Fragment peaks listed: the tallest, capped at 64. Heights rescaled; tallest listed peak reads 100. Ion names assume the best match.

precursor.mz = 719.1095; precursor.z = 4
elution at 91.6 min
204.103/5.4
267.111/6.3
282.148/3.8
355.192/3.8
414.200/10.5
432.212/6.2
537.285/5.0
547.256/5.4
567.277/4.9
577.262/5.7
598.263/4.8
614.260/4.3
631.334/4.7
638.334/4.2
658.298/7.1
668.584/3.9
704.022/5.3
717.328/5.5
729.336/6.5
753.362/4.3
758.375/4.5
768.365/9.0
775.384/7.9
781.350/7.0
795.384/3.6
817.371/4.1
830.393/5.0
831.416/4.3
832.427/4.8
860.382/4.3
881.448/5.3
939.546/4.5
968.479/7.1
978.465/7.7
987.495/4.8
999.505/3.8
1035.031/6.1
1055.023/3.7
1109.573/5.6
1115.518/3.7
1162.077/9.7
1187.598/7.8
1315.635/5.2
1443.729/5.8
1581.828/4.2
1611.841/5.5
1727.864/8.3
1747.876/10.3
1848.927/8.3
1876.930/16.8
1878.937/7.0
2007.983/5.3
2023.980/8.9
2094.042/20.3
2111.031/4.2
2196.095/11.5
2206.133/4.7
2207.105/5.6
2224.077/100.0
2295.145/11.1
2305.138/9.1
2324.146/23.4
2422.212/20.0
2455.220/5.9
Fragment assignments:
int(HE): 267.111
b4-H2O: 414.200
b4: 432.212
b5-H2O: 577.262
b11-H2O 2+: 631.334
int(PFHEF): 658.298
int(PFHEFA): 729.336
a6: 753.362
b6: 781.350
y8-H2O: 832.427
b8-H2O: 978.465
b9: 1109.573
b20 2+: 1162.077
b15: 1747.876
a16: 1848.927
b16: 1876.930
b17: 2023.980
a19: 2196.095
b19: 2224.077
b20-H2O: 2305.138
b21: 2422.212
Candidates, best first:
  DTKSYWKSLGISPFHEFAEVVFTAN - strong
Theoretical neutral mass: 2872.4072 Da
Matched intensity: 51%
Bonds covered: 9 of 24
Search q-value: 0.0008
Precursor neutral mass: 2872.409 Da
Order not fixed by the main ion series: D1-S4, Y5-W6, K7-L9, G10-H15, A18-E19, F22-N25

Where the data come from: Sample details: organism: adeno-associated virus (recombinant vector); material: purified recombinant AAV vector preparation. The digestion used Asp-N. Acquisition instrument: timsTOF fleX MALDI-2.